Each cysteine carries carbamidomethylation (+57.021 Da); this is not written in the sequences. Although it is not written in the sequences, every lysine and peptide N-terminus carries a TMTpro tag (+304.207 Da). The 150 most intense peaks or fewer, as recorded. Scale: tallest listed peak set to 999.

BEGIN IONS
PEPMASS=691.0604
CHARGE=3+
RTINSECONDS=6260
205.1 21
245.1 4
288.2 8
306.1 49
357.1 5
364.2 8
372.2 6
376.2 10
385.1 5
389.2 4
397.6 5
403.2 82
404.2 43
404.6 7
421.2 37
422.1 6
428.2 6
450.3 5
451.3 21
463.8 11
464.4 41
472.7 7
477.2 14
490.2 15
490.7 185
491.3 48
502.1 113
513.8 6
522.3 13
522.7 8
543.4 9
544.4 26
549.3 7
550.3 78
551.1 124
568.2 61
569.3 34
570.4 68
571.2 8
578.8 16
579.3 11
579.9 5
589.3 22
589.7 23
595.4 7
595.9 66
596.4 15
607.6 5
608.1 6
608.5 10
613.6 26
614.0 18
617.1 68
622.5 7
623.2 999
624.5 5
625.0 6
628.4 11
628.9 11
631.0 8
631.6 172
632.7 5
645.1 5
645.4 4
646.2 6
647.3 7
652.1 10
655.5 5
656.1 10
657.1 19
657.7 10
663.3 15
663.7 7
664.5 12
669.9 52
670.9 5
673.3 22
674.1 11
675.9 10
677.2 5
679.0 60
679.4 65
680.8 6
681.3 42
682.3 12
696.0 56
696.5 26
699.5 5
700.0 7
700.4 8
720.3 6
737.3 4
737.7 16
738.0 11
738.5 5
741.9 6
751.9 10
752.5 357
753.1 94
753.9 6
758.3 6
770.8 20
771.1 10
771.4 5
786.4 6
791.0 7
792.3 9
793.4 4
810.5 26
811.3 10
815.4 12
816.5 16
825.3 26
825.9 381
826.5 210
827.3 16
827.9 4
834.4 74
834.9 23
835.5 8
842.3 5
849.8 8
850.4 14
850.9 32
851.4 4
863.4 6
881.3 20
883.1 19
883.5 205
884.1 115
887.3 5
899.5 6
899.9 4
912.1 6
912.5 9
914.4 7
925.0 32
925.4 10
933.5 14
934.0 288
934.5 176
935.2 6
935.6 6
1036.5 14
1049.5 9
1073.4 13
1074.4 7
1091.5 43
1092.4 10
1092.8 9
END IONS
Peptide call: VSGKPLAELFDTW (0.99)
Explained intensity: 40%
Backbone bonds with an ion: 10 of 12
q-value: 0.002
Organism: Streptomyces formicae
Neutral mass: 2070.159 Da
Matched peaks: 205.1 [y1], 306.1 [y2], 421.2 [y3], 568.2 [y4], 681.3 [y5], 810.5 [y6], 1091.5 [y9], 834.4 [y12++], 491.3 [b2], 490.7 [b4++], 595.9 [b6++], 631.6 [b7++], 696.0 [b8++], 752.5 [b9++], 825.9 [b10++], 883.5 [b11++], 934.0 [b12++], 403.2 [y3-H2O], 550.3 [y4-H2O], 422.1 [y3 M+1], 682.3 [y5 M+1], 811.3 [y6 M+1], 1092.4 [y9 M+1]

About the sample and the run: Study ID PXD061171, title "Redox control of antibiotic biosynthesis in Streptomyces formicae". Taxon: Streptomyces formicae. The protease here was trypsin. Instrument = Orbitrap Eclipse; fragmentation = CID. Fragment tolerance: 0.5 m/z.